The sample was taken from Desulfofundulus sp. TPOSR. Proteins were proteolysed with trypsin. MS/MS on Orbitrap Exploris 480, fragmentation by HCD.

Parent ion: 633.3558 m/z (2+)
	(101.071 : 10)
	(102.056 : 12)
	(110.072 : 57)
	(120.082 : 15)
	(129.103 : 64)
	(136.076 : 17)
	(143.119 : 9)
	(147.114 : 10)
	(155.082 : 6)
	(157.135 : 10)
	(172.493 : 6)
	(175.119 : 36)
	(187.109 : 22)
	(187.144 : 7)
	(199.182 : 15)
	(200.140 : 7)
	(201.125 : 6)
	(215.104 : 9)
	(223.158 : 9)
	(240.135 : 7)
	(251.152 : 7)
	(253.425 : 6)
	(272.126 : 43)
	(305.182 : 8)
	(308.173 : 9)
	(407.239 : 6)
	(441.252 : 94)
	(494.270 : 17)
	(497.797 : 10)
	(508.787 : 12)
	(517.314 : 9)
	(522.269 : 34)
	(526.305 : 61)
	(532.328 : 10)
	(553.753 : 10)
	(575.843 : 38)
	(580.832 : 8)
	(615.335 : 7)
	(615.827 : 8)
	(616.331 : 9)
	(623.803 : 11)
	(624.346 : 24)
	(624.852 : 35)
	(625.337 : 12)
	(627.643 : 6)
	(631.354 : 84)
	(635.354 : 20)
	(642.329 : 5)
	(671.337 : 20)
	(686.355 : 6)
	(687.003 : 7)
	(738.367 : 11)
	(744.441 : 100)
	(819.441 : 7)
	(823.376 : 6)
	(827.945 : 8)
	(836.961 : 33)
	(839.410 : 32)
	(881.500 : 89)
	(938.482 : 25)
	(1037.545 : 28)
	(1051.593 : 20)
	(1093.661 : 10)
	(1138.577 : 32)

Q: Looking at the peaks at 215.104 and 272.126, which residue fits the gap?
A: The observed gap, 57.022, agrees with the residue mass of glycine (G), 57.021.

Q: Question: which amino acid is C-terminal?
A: Arginine, symbol R.

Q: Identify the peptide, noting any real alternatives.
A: DVGLHINSLAAR (very strong, 99%)

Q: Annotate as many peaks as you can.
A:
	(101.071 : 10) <unknown>
	(102.056 : 12) <unknown>
	(110.072 : 57) <immonium H>
	(120.082 : 15) <unknown>
	(129.103 : 64) <unknown>
	(136.076 : 17) <unknown>
	(143.119 : 9) <unknown>
	(147.114 : 10) <unknown>
	(155.082 : 6) <unknown>
	(157.135 : 10) <unknown>
	(172.493 : 6) <unknown>
	(175.119 : 36) <y(1)>
	(187.109 : 22) <a(2)>
	(187.144 : 7) <unknown>
	(199.182 : 15) <unknown>
	(200.140 : 7) <unknown>
	(201.125 : 6) <internal-SL>
	(215.104 : 9) <b(2)>
	(223.158 : 9) <internal-LH-CO>
	(240.135 : 7) <unknown>
	(251.152 : 7) <internal-LH>
	(253.425 : 6) <unknown>
	(272.126 : 43) <b(3)>
	(305.182 : 8) <unknown>
	(308.173 : 9) <internal-GLH>
	(407.239 : 6) <internal-VGLH>
	(441.252 : 94) <y(8)²⁺>
	(494.270 : 17) <unknown>
	(497.797 : 10) <y(9)²⁺>
	(508.787 : 12) <unknown>
	(517.314 : 9) <y(5)>
	(522.269 : 34) <b(5)>
	(526.305 : 61) <y(10)²⁺>
	(532.328 : 10) <unknown>
	(553.753 : 10) <unknown>
	(575.843 : 38) <y(11)²⁺>
	(580.832 : 8) <unknown>
	(615.335 : 7) <unknown>
	(615.827 : 8) <unknown>
	(616.331 : 9) <unknown>
	(623.803 : 11) <unknown>
	(624.346 : 24) <precursor-H2O²⁺>
	(624.852 : 35) <precursor-H2O²⁺ iso1>
	(625.337 : 12) <unknown>
	(627.643 : 6) <unknown>
	(631.354 : 84) <y(6)>
	(635.354 : 20) <b(6)>
	(642.329 : 5) <unknown>
	(671.337 : 20) <unknown>
	(686.355 : 6) <unknown>
	(687.003 : 7) <unknown>
	(738.367 : 11) <unknown>
	(744.441 : 100) <y(7)>
	(819.441 : 7) <unknown>
	(823.376 : 6) <unknown>
	(827.945 : 8) <unknown>
	(836.961 : 33) <unknown>
	(839.410 : 32) <unknown>
	(881.500 : 89) <y(8)>
	(938.482 : 25) <unknown>
	(1037.545 : 28) <unknown>
	(1051.593 : 20) <y(10)>
	(1093.661 : 10) <unknown>
	(1138.577 : 32) <unknown>
Likely interfering peptide: KTVVTGVEMFR, 2+, precursor 633.85. Ions: y(6) at 738.367, y(7) at 839.410, y(8) at 938.482, y(9) at 1037.545